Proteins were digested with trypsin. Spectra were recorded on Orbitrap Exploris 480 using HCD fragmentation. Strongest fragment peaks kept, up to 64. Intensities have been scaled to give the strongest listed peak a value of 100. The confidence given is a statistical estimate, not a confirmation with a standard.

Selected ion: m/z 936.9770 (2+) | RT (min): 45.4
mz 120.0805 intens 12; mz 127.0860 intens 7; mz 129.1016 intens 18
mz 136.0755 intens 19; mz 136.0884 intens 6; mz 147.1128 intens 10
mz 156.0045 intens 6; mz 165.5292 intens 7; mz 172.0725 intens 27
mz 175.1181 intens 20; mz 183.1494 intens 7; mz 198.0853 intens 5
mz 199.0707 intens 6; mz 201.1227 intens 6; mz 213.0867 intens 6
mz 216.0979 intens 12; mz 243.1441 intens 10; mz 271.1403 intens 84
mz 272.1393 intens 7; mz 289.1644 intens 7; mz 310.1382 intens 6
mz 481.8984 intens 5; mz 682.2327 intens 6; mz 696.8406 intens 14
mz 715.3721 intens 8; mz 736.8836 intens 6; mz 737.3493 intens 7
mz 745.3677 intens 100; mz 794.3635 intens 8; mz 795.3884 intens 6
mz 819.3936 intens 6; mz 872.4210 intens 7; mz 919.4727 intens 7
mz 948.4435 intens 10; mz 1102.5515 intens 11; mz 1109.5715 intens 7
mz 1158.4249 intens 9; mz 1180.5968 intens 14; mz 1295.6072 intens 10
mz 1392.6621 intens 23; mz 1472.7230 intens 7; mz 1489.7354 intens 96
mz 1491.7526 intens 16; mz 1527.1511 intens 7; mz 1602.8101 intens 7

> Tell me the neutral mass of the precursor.
With 1.00728 as the proton mass, (m/z − 1.00728) × 2 = 1871.939 Da.

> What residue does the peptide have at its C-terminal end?
Arginine, R.

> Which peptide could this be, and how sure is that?
NGVIPPDATTLNYVENR (prob. 99%)

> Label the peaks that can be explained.
immonium Y (136.08), b2 (172.07), y1 (175.12), int. PD (213.09), a3 (243.14), b3 (271.14), y2-NH3 (272.14), y2 (289.16), int. PPD (310.14), y12++ (696.84), y13++ (745.37), y6 (794.36), y9 (1109.57), y10 (1180.60), y11 (1295.61), y12 (1392.66), y13-NH3 (1472.72), y13 (1489.74), y14 (1602.81)